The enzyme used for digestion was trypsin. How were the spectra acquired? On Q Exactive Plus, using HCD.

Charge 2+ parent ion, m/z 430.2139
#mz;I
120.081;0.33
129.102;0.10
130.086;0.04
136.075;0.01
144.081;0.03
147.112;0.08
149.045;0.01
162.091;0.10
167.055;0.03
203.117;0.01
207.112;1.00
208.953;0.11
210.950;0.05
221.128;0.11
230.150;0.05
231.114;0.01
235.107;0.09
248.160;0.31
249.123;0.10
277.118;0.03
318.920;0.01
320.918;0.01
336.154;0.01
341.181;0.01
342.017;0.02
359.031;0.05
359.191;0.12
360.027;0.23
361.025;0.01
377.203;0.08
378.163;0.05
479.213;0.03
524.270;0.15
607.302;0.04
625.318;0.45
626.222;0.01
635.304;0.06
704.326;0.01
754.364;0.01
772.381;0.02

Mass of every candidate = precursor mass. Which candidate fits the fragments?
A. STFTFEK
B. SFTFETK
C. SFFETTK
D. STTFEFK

Answer: B
b and y ions matched to peaks: 4 for A, 8 for B, 5 for C and 2 for D.

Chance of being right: 0.99
Matched peaks: {"120.08": "imm. F", "129.10": "y1-H2O", "130.09": "y1-NH3", "147.11": "y1", "207.11": "a2", "221.13": "internal-FT-CO", "230.15": "y2-H2O", "231.11": "internal-FT-H2O", "235.11": "b2", "248.16": "y2", "249.12": "internal-FT", "277.12": "internal-FE", "336.15": "b3", "359.19": "y3-H2O", "377.20": "y3", "378.16": "internal-TFE", "479.21": "internal-TFET", "524.27": "y4", "607.30": "y5-H2O", "625.32": "y5", "772.38": "y6"}